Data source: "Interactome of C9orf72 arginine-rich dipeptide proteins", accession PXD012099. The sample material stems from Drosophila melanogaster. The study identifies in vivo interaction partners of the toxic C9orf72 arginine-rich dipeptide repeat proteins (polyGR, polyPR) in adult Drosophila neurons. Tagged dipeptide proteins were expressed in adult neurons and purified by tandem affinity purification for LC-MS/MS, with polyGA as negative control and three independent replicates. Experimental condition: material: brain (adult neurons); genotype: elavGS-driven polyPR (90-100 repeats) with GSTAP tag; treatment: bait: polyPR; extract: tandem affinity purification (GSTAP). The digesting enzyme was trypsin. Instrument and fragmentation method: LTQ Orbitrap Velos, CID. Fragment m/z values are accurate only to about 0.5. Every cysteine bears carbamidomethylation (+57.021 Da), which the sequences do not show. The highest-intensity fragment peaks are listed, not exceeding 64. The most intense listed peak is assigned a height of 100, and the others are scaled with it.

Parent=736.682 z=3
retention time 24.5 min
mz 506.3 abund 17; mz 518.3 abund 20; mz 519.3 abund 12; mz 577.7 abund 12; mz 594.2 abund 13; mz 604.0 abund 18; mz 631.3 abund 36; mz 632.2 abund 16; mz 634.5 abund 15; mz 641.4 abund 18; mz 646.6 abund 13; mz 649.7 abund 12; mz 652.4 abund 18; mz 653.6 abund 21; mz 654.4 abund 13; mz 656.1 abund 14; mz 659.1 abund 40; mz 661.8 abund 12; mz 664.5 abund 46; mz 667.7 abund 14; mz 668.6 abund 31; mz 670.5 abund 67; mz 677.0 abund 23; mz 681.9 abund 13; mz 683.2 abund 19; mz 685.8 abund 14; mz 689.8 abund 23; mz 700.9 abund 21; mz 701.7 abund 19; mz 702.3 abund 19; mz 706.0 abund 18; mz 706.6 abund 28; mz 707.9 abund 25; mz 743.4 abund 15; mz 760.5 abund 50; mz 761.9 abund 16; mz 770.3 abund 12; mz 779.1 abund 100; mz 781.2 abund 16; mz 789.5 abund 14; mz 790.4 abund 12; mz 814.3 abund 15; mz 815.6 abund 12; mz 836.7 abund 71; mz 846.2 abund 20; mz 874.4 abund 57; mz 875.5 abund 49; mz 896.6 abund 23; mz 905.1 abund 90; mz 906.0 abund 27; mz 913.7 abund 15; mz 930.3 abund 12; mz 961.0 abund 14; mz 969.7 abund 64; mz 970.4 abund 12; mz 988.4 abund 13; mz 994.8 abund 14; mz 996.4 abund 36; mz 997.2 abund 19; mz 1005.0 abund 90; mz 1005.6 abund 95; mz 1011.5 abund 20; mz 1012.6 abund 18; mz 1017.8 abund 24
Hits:
1) AKAEHDRQTCHNELNQTR [very strong]
Modifications: only the fixed ones; Molecular formula: C87H142N34O32S; Monoisotopic mass: 2207.0250 Da; Cleavages seen: 12 of 17; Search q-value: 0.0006; Neutral mass: 2207.024 Da
Matched peaks: [(779.1, "y(12) 2+"), (1005.0, "y(16) 2+"), (905.1, "y(14) 2+"), (836.7, "y(13) 2+"), (670.5, "y(16) 3+"), (969.7, "y(15) 2+"), (874.4, "y(7)"), (760.5, "y(6)"), (631.3, "y(5)"), (1017.8, "b(17) 2+"), (700.9, "y(11) 2+"), (1011.5, "y(8)"), (518.3, "y(4)"), (846.2, "b(14) 2+"), (652.4, "b(6)"), (632.2, "y(5) 13C"), (667.7, "b(11) 2+"), (789.5, "b(13) 2+")]